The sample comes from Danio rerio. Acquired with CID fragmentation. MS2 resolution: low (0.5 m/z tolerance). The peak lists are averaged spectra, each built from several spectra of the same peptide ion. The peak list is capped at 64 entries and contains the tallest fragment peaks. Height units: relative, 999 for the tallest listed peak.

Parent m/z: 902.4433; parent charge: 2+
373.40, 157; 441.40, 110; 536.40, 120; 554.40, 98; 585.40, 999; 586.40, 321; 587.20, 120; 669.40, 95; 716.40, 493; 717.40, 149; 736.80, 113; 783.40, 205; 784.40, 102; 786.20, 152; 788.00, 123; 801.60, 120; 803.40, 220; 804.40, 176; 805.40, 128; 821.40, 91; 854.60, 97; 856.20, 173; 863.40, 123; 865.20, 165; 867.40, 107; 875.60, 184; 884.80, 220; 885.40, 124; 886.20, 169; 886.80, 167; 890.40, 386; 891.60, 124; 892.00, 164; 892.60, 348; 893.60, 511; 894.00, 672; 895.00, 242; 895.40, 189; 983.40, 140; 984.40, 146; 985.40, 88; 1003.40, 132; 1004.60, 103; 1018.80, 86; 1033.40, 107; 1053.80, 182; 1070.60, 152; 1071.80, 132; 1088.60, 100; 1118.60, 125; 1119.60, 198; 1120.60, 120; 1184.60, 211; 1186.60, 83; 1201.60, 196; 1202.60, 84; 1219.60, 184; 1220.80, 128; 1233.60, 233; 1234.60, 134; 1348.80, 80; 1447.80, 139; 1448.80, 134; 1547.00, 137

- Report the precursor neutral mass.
  First m/z − 1.00728, then × 2: 1802.872 Da.

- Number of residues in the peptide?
  16 amino acid residues.

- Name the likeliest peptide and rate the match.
  QEVTLDDLSSMPDVVR (secure)

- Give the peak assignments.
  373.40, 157 [y3]; 441.40, 110 [unassigned]; 536.40, 120 [unassigned]; 554.40, 98 [b5-NH3]; 585.40, 999 [y5]; 586.40, 321 [y5 13C]; 587.20, 120 [unassigned]; 669.40, 95 [b6-NH3]; 716.40, 493 [y6]; 717.40, 149 [y6 13C]; 736.80, 113 [unassigned]; 783.40, 205 [b7-H2O]; 784.40, 102 [unassigned]; 786.20, 152 [unassigned]; 788.00, 123 [unassigned]; 801.60, 120 [unassigned]; 803.40, 220 [y7]; 804.40, 176 [unassigned]; 805.40, 128 [unassigned]; 821.40, 91 [unassigned]; 854.60, 97 [unassigned]; 856.20, 173 [unassigned]; 863.40, 123 [unassigned]; 865.20, 165 [unassigned]; 867.40, 107 [unassigned]; 875.60, 184 [unassigned]; 884.80, 220 [unassigned]; 885.40, 124 [unassigned]; 886.20, 169 [unassigned]; 886.80, 167 [unassigned]; 890.40, 386 [y8]; 891.60, 124 [y8 13C]; 892.00, 164 [unassigned]; 892.60, 348 [unassigned]; 893.60, 511 [p-H2O++]; 894.00, 672 [unassigned]; 895.00, 242 [unassigned]; 895.40, 189 [unassigned]; 983.40, 140 [b9-H2O]; 984.40, 146 [b9-NH3]; 985.40, 88 [b9-NH3 13C]; 1003.40, 132 [y9]; 1004.60, 103 [y9 13C]; 1018.80, 86 [unassigned]; 1033.40, 107 [unassigned]; 1053.80, 182 [unassigned]; 1070.60, 152 [b10-H2O]; 1071.80, 132 [unassigned]; 1088.60, 100 [b10]; 1118.60, 125 [y10]; 1119.60, 198 [unassigned]; 1120.60, 120 [unassigned]; 1184.60, 211 [unassigned]; 1186.60, 83 [unassigned]; 1201.60, 196 [b11-H2O]; 1202.60, 84 [b11-H2O 13C]; 1219.60, 184 [b11]; 1220.80, 128 [unassigned]; 1233.60, 233 [y11]; 1234.60, 134 [y11 13C]; 1348.80, 80 [unassigned]; 1447.80, 139 [y13]; 1448.80, 134 [y13 13C]; 1547.00, 137 [unassigned]

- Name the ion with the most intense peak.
  m/z 585.40 is labelled y5, which refers to the last 5 residues (PDVVR), charge 1+.

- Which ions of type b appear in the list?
  b10 and b11.